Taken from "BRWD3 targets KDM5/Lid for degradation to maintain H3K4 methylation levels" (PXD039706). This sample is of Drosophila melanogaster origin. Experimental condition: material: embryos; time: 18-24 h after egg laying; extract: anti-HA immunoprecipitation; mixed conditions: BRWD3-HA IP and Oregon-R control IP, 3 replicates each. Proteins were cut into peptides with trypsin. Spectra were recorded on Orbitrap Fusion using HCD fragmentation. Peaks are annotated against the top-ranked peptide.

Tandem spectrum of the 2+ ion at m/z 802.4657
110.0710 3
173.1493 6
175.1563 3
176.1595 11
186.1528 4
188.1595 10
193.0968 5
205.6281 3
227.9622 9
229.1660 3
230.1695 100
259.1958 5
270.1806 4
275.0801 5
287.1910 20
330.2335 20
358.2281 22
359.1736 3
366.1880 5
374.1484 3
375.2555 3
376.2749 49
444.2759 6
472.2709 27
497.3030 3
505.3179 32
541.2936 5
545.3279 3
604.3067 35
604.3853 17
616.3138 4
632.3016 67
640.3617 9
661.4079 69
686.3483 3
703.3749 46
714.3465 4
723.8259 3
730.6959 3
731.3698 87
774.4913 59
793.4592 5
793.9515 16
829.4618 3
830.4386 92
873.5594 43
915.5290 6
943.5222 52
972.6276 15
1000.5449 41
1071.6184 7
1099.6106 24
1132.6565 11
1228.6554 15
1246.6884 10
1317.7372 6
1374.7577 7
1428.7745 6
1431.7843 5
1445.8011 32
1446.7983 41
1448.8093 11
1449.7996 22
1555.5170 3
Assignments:
ion	m/z
cleaved tag	230.1695
a1	259.1958
int VLG	270.1806
int NC(cam)	275.0801
b1	287.1910
a2	330.2335
b2	358.2281
int C(cam)VV	359.1736
int NC(cam)V	374.1484
y1	376.2749
a3	444.2759
b3	472.2709
y2	505.3179
a4	604.3067
y3	604.3853
b4	632.3016
y4	661.4079
a5	703.3749
b5-NH3	714.3465
b5	731.3698
y5	774.4913
precursor-H2O++	793.4592
precursor-NH3++	793.9515
b6	830.4386
y6	873.5594
a7	915.5290
b7	943.5222
y7	972.6276
b8	1000.5449
a9	1071.6184
b9	1099.6106
y8	1132.6565
b10	1228.6554
y10	1317.7372
Call: (tmt)-GANC(cam)VVLGVEK(tmt)
How sure: very high
Competing matches: none close
PTMs: a TMT 6/10/11-plex tag on the N-terminus, carbamidomethylation on C4 and a TMT 6/10/11-plex tag on K11; Calculated mass: 1602.9169 Da; Precursor error: -0.0 ppm; Cleavages seen: 10 of 10; Neutral mass: 1602.917 Da; Stretches of unproven order: none